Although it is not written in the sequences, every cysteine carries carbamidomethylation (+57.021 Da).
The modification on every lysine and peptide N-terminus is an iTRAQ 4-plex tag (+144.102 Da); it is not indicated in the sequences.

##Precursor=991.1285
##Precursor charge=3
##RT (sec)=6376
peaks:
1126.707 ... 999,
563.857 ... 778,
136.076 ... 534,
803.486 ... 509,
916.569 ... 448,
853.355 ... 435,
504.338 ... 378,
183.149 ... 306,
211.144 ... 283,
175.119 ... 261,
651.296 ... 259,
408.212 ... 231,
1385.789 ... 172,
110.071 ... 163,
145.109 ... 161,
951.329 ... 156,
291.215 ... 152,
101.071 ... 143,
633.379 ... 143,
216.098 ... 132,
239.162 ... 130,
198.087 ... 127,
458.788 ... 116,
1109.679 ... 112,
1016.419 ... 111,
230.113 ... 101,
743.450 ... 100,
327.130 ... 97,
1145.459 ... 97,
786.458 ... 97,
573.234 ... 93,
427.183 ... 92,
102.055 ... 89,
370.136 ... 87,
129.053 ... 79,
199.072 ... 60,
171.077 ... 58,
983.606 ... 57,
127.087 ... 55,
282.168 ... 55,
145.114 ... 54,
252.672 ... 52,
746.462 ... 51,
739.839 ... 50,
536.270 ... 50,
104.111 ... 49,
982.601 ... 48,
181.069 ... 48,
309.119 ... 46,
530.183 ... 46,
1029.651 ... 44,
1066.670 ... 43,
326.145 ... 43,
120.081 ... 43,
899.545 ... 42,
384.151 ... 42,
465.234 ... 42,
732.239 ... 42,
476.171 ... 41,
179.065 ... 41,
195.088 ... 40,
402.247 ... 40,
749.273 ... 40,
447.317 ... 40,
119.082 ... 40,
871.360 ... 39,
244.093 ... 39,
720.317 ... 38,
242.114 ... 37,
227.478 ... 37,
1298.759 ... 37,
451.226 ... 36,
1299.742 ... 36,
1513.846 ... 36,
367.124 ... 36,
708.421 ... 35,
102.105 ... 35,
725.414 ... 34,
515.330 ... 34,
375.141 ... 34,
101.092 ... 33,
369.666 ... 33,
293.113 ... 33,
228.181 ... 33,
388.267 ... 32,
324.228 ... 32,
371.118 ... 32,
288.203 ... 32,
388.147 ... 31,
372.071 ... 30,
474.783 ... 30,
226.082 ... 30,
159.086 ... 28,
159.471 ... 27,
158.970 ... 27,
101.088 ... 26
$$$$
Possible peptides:
#1 HGS[Phospho]GADSDYENTQSGDPLLGLEGKR - almost certain
Elemental formula: C115[13C]6H192N35[15N]2O48P | Monoisotopic mass: 2970.3600 Da | Precursor mass error: +1.2 ppm | Backbone bonds with an ion: 15 of 24 | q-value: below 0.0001 | Taxon: Mus musculus | Precursor neutral mass: 2970.364 Da | Order not fixed by the main ion series: G2-D6, S7-D8, Y9-T12, G15-D16
Assigned peaks: 175.119 = y1; 447.317 = y2; 504.338 = y3; 252.672 = y3(2+); 633.379 = y4; 746.462 = y5; 803.486 = y6; 402.247 = y6(2+); 916.569 = y7; 458.788 = y7(2+); 1029.651 = y8; 515.330 = y8(2+); 1126.707 = y9; 563.857 = y9(2+); 1298.759 = y11; 1385.789 = y12; 1513.846 = y13; 282.168 = b1; 749.273 = b6; 375.141 = b6(2+); 951.329 = b8; 476.171 = b8(2+); 786.458 = y6-17; 899.545 = y7-17; 1109.679 = y9-17; 408.212 = b3-98; 465.234 = b4-98; 536.270 = b5-98; 651.296 = b6-98; 369.666 = b7-98(2+); 853.355 = b8-98; 427.183 = b8-98(2+); 1016.419 = b9-98; 1145.459 = b10-98; 573.234 = b10-98(2+); 183.149 = int PL-28; 198.087 = int NT-18; 211.144 = int PL; 216.098 = int NT; 226.082 = int EN-18; 230.113 = int TQ; 244.093 = int EN; 293.113 = int YE; 324.228 = int PLL; 388.147 = int QSGD; 101.071 = immonium Q; 102.055 = immonium E; 110.071 = immonium H; 136.076 = immonium Y; 145.109 = tag ion

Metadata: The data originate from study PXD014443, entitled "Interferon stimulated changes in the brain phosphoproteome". Organism(s): Mus musculus. The sample: material: primary astrocytes; extract: singly phosphorylated peptides; fraction: 2. Digestion was done with trypsin. Spectra were acquired on Q Exactive.